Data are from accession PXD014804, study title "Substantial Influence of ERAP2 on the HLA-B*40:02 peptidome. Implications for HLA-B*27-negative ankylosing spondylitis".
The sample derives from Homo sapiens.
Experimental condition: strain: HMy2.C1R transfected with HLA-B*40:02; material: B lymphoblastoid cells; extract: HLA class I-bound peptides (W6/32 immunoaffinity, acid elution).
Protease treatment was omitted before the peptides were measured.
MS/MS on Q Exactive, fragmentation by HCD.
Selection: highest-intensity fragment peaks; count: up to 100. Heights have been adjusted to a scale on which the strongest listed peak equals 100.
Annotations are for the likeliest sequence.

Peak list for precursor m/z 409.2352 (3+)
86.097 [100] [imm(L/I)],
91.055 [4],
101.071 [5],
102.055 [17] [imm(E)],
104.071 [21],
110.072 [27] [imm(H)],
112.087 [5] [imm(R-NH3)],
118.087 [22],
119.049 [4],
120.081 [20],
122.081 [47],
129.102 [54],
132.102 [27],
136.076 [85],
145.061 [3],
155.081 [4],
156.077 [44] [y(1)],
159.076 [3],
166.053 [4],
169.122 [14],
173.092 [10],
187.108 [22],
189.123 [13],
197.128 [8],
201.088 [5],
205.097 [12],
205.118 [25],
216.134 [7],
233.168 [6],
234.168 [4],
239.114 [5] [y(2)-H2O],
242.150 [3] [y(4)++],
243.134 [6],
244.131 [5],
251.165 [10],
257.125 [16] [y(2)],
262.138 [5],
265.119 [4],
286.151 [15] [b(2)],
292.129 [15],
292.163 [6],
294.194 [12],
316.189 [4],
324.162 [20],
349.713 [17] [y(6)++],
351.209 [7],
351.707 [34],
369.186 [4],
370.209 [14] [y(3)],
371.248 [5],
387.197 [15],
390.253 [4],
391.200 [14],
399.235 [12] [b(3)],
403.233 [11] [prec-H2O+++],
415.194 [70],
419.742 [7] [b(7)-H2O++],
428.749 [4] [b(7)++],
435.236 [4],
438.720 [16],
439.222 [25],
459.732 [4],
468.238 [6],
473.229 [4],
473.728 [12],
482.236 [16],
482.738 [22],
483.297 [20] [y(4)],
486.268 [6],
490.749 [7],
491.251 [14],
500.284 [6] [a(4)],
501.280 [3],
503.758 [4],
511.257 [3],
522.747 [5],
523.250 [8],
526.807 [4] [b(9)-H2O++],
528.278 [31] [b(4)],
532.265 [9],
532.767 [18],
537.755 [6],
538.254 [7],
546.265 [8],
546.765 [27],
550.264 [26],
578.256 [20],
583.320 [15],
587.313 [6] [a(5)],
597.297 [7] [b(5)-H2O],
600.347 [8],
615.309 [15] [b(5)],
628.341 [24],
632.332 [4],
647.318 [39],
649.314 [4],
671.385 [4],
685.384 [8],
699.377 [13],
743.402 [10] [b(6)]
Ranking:
  RELESKILTH, probability 99%
PTMs: none; Formula: C53H92N16O17; Calculated monoisotopic mass: 1224.6826 Da; Intensity explained: 27%; Observed mass: 1224.684 Da; Order taken from the database: R1-E2